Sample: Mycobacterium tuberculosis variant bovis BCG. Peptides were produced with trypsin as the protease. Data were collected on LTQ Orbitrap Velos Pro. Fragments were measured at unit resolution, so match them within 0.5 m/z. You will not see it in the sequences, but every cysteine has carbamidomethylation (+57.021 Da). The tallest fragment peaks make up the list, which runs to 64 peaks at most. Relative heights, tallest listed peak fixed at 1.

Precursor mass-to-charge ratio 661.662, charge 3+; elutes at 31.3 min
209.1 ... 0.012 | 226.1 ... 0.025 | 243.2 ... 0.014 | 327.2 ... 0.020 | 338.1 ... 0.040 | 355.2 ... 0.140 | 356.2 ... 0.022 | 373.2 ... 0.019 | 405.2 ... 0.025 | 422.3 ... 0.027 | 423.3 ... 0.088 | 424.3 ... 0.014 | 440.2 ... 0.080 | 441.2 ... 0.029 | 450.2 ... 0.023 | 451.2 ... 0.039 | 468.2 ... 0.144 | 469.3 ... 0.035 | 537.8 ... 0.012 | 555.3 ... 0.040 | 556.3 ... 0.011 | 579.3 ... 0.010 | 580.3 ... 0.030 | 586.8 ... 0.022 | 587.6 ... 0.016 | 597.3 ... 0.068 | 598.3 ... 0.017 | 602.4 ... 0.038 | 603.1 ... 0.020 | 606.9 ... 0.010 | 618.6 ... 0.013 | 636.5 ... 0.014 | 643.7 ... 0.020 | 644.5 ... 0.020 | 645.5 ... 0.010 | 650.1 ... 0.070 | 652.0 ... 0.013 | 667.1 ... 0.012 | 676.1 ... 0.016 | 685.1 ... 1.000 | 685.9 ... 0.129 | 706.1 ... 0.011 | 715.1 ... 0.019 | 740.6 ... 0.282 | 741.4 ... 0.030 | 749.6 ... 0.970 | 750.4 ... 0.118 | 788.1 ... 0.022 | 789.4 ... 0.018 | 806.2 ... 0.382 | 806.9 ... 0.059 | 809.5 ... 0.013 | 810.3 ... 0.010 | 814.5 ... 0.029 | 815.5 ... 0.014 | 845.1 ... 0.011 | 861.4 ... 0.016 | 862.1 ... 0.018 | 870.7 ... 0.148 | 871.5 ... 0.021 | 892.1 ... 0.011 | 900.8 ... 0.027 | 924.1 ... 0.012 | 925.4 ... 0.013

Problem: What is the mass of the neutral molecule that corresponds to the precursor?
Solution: 1981.964 Da, found by subtracting 1.00728 from the m/z and multiplying the difference by 3.

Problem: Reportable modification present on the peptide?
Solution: No modifications to list.

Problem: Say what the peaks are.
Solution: y4 at 555.3; y9++ at 586.8; y11++ +PV at 685.1; y12++ +E at 749.6; y13++ +I at 806.2; y14++ +E at 870.7; y3-H2O at 440.2; y12-H2O++ at 740.6; b2-H2O at 226.1; b3-H2O at 355.2; b4-H2O at 468.2; b5-H2O at 597.3; y3-H2O M+1 at 441.2; y4 M+1 at 556.3; b5-H2O M+1 at 598.3

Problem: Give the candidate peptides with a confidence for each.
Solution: {"ENEIEPVNIRPHPYEF": "very high, 99%"}